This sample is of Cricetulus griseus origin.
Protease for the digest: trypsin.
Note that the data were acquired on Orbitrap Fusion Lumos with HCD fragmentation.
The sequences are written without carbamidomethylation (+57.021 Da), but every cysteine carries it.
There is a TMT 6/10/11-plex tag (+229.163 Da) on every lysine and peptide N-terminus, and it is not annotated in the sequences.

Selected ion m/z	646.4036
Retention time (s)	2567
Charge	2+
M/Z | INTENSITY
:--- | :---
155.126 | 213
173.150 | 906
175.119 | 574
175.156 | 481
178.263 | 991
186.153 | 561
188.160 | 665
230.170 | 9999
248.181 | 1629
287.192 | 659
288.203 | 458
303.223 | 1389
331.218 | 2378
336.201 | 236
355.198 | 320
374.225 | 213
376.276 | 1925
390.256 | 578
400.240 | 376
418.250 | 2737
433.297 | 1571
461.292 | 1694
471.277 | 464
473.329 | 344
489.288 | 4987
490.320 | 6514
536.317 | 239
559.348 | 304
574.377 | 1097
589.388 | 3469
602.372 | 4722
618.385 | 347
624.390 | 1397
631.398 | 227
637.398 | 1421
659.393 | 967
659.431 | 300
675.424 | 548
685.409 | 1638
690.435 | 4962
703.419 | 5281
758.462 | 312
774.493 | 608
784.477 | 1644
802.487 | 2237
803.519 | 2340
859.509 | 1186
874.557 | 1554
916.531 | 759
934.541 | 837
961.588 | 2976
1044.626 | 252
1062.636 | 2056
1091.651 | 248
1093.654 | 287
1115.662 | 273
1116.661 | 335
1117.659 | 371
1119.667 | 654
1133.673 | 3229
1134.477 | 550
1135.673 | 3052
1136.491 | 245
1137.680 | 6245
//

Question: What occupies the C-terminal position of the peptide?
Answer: Lysine [K].

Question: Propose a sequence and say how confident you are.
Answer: TSALTVGGK [confident]

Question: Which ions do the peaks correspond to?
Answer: 230.17 (cleaved tag); 490.32 (y3); 703.42 (b5); 489.29 (b3); 690.44 (y5); 602.37 (b4); 589.39 (y4); 961.59 (y8); 418.25 (b2); 331.22 (b1); 803.52 (y6); 802.49 (b6); 376.28 (y1); 461.29 (a3); 784.48 (b6-H2O); 685.41 (b5-H2O); 433.30 (y2); 874.56 (y7); 637.40 (p-H2O++); 303.22 (a1); 859.51 (b7); 574.38 (a4); 916.53 (b8); 774.49 (a6); 390.26 (a2); 675.42 (a5); 471.28 (b3-H2O); 400.24 (b2-H2O)

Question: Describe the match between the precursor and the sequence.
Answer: The m/z should be 646.4029 in theory, so the error is +1.0 ppm.

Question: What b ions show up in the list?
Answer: b1, b2, b3, b4, b5, b6, b7 and b8.